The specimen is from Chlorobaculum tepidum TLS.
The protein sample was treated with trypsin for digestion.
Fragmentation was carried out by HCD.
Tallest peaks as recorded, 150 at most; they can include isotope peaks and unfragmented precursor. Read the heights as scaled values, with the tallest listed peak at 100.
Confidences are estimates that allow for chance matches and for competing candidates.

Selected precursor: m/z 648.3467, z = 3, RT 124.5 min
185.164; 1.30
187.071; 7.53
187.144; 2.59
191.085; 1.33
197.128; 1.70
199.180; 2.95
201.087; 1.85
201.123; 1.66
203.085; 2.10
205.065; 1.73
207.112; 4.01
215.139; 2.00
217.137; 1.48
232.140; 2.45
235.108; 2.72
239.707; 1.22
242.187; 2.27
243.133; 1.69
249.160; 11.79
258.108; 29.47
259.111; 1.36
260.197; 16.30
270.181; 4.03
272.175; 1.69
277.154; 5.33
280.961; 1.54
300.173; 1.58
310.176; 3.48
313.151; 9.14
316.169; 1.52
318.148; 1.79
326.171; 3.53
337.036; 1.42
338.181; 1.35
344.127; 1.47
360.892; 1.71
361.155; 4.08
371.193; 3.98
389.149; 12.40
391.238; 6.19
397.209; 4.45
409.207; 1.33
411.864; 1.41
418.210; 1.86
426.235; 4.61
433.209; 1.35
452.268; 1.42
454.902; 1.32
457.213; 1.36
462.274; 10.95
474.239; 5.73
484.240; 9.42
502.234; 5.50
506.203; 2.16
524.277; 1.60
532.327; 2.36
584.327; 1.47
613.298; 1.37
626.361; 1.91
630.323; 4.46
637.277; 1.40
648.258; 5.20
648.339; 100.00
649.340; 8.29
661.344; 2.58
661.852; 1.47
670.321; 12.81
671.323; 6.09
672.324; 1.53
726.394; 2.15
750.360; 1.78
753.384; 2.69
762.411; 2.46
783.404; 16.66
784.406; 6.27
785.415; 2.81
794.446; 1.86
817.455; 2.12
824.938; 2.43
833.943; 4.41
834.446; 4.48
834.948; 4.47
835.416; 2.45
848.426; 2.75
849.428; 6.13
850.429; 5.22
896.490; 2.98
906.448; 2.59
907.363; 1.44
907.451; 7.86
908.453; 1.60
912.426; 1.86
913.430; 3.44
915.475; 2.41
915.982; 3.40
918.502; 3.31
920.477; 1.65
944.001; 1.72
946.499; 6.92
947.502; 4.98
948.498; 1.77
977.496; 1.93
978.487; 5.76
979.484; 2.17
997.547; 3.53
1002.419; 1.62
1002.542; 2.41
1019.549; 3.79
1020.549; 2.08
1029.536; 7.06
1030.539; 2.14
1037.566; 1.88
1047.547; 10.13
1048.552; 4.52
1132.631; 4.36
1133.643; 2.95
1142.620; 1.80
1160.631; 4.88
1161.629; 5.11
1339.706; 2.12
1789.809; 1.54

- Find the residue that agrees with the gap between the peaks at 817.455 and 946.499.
  A difference of 129.044 is observed; it matches glutamate (E), residue mass 129.043.

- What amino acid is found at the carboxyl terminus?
  Lysine [K].

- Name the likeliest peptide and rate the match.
  LYVRPTSETIIWSSYK (99%)

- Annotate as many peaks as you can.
  249.160: a2+, 277.154: b2+, 310.176: y2+, 397.209: y3+, 484.240: y4+, 524.277: b9++, 532.327: b4+, 670.321: y5+, 671.323: y5+ 13C, 672.324: y5+ 13C2, 783.404: y6+, 784.406: y6+ 13C, 785.415: y6+ 13C2, 817.455: b7+, 824.938: y14-H2O++, 833.943: y14++, 834.446: y14++ 13C, 834.948: y14++ 13C2, 896.490: y7+, 915.475: y15++, 915.982: y15++ 13C, 918.502: a8+, 946.499: b8+, 947.502: b8+ 13C, 948.498: b8+ 13C2, 1019.549: a9+, 1020.549: a9+ 13C, 1029.536: b9-H2O+, 1030.539: b9-H2O+ 13C, 1047.547: b9+, 1048.552: b9+ 13C, 1132.631: a10+, 1133.643: a10+ 13C, 1142.620: b10-H2O+, 1160.631: b10+, 1161.629: b10+ 13C

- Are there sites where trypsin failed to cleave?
  No, none.